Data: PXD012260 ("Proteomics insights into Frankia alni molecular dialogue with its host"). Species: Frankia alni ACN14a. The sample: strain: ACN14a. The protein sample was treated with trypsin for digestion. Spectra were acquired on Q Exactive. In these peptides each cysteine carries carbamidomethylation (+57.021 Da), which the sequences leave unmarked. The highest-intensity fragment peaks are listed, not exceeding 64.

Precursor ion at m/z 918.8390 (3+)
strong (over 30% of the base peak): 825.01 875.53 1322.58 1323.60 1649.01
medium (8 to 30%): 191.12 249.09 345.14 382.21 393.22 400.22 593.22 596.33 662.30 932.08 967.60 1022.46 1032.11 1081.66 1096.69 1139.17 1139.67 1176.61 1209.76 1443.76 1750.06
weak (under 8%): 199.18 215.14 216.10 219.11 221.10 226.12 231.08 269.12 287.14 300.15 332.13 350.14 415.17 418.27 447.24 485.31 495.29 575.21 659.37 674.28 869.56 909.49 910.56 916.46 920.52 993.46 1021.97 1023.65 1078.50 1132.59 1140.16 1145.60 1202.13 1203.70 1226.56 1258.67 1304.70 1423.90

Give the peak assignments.
418.27	y4+
869.56	y8+
1096.69	y10+ +NI
1209.76	y11+ +I
1423.90	y13+ +TL
1649.01	y15+ +PQ
825.01	y15++
1750.06	y16+ +T
875.53	y16++
932.08	y17++ +I
967.60	y18++ +A
1032.11	y19++ +E
1081.66	y20++ +V
1139.17	y21++ +D
249.09	b2+ +M[Oxidation]T
350.14	b3+ +T
593.22	b5+ +QD
1304.70	b24++
231.08	b2-H2O+
332.13	b3-H2O+
575.21	b5-H2O+
674.28	b6-H2O+
221.10	a2+
215.14	int IT
226.12	int PQ
300.15	int VEA
345.14	int TQD
1139.67	y21++ 13C

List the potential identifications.
M[Oxidation]TTQDVEAITPQTLINIRPVVASIK
Probability correct: 0.99
Alternatives: n/a

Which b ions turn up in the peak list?
b2, b3, b5 and b24.

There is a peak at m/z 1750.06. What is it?
mz=1750.06; ion=y16+; description=the last 16 residues (TPQTLINIRPVVASIK), charge 1+